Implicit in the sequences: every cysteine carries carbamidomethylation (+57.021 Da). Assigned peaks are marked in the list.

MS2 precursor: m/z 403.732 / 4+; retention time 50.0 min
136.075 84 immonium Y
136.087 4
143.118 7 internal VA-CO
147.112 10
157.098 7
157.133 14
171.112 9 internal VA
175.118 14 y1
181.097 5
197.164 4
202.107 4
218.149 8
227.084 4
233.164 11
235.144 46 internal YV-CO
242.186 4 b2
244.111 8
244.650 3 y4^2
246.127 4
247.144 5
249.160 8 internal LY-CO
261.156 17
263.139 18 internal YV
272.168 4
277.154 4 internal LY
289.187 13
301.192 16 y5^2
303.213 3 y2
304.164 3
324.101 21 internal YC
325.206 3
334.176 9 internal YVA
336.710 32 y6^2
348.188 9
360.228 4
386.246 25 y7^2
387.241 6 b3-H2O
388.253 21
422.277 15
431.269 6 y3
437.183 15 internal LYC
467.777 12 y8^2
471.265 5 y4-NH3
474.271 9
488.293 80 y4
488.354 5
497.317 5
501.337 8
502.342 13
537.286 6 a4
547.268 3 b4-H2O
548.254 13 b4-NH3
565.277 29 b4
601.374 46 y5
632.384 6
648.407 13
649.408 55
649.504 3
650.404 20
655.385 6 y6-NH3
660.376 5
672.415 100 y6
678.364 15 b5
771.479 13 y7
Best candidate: KLYCIYVAIGQKR
Conf.: 0.99
Other possibilities: none
PTMs: only the fixed ones
Theoretical neutral mass: 1610.8967 Da
Matched intensity: 67%
Cleavages seen: 10 of 12
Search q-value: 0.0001
Source protein: ATP synthase F(1) complex subunit alpha, mitochondrial (Atp5f1a, Q03265)
Residues: 241-253
Organism: Mus musculus
Precursor neutral mass: 1610.899 Da
Probable second peptide in the scan: GVFIVAAK/2 at m/z 402.75, with 147.112: y1; 157.098: b2; 218.149: y2; 289.187: y3; 304.164: b3; 388.253: y4; 501.337: y5; 648.407: y6

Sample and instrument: Material from Mus musculus was analysed. Sample details: material: tibialis anterior muscle (pooled); extract: diGly (K-ε-GG) ubiquitin remnant peptide enrichment. The peptides result from digestion with trypsin. Fragment spectra were generated by HCD and measured on Orbitrap Fusion Lumos.